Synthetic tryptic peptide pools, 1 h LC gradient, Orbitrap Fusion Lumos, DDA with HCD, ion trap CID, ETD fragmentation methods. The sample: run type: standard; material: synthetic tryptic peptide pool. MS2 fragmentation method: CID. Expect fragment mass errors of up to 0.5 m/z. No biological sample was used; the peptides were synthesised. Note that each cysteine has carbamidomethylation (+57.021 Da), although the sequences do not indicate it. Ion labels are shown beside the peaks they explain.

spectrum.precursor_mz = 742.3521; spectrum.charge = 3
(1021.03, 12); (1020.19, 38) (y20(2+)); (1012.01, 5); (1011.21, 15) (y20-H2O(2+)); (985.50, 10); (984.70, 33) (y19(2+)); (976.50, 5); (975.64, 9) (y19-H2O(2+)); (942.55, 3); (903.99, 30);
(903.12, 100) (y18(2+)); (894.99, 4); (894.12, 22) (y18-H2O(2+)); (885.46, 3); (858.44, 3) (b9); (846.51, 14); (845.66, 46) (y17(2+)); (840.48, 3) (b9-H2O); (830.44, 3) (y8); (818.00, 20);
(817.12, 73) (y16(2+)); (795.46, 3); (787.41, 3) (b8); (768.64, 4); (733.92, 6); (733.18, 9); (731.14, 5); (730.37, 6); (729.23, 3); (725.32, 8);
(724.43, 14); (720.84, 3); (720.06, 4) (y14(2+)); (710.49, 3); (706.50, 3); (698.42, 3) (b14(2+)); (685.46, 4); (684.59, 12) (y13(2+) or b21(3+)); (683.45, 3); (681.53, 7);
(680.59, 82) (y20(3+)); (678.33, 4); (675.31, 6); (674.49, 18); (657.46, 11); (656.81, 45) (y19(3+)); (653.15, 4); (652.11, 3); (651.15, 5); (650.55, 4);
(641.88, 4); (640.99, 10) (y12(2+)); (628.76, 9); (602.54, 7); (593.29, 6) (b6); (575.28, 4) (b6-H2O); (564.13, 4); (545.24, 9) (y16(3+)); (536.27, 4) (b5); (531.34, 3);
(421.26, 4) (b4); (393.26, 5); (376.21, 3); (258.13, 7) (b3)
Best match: SVAYN(+0.98)GPPASPSHETGAFAHAR
How sure: 0.98
Competing matches: none found
Share of listed intensity explained: 66%; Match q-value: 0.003; Order not shown by the fragments: S1-V2, P11-E14, T15-R22